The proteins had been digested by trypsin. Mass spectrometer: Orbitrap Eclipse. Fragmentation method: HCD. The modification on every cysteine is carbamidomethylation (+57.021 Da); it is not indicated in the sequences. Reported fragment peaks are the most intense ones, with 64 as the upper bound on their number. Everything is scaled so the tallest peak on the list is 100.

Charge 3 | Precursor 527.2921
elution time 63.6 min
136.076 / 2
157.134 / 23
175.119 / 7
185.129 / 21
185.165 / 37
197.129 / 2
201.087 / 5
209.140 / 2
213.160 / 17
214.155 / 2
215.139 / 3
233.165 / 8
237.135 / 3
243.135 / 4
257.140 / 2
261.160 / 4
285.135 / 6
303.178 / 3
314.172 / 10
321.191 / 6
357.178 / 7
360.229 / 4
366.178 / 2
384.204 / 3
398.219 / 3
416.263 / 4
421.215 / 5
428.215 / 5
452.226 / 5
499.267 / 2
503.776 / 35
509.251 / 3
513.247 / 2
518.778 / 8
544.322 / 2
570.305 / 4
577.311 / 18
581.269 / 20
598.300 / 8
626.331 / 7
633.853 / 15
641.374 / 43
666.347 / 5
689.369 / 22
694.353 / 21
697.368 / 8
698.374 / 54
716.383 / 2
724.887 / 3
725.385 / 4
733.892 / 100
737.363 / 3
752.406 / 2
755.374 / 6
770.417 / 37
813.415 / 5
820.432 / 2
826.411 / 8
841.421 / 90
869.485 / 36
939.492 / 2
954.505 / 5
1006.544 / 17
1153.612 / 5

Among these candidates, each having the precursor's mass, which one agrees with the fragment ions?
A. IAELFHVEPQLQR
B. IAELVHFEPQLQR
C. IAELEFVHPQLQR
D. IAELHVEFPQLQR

Choice A (IAELFHVEPQLQR). b and y ions that find a matching peak: 19 for A, 16 for B, 15 for C and 15 for D.

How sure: near certain, 99%
Matched peaks: 175.119: y1, 303.178: y2, 416.263: y3, 544.322: y4, 641.374: y5, 321.191: y5 2+, 770.417: y6, 869.485: y7, 1006.544: y8, 503.776: y8 2+, 1153.612: y9, 577.311: y9 2+, 633.853: y10 2+, 698.374: y11 2+, 733.892: y12 2+, 185.129: b2, 314.172: b3, 939.492: b8, 518.778: b9 2+, 752.406: y6-H2O, 689.369: y11-H2O 2+, 724.887: y12-H2O 2+, 725.385: y12-NH3 2+, 157.134: a2, 201.087: AE internal, 209.140: HV-CO internal, 215.139: EL-CO internal, 233.165: LF-CO internal, 237.135: HV internal, 243.135: EL internal, 257.140: FH-CO internal, 261.160: LF internal, 285.135: FH internal, 366.178: HVE internal, 384.204: FHV internal, 398.219: LFH internal, 513.247: FHVE internal